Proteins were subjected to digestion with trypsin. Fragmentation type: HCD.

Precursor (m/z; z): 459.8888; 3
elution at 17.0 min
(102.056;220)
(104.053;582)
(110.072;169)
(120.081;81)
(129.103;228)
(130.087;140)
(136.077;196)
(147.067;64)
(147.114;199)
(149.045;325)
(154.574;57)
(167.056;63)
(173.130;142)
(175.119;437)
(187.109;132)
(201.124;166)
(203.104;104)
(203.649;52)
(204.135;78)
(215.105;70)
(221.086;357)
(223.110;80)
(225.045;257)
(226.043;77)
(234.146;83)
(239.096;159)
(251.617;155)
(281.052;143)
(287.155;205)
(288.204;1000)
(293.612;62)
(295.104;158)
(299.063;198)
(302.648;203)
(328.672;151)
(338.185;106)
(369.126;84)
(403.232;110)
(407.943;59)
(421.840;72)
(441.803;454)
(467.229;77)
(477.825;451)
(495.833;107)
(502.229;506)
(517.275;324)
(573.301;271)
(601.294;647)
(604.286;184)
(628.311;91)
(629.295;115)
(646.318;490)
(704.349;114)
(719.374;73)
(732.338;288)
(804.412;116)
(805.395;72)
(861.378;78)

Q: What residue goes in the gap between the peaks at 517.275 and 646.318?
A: That is a gap of 129.043, so it matches glutamate (E) (residue mass 129.043).

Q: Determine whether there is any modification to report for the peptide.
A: None to report.

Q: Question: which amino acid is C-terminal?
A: Arginine, written R.

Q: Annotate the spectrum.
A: y1+ at 175.119; y2+ at 288.204; y3+ at 403.232; y4+ at 517.275; y5+ at 646.318; b4+ at 502.229; b4++ at 251.617; b5+ at 601.294; b6+ at 732.338; b7+ at 861.378; y5-H2O+ at 628.311; y5-NH3+ at 629.295; a2+ at 203.104; a5+ at 573.301; internal DV-CO at 187.109; internal DV at 215.105; imm E at 102.056; imm M at 104.053

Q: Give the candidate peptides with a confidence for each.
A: TERDVMENDIR
Reliability: confident
Not ruled out: none close

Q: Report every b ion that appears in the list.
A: b4, b5, b6 and b7.

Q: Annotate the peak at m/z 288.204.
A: m/z 288.204, ion y2+, the last 2 residues (IR), charge 1+.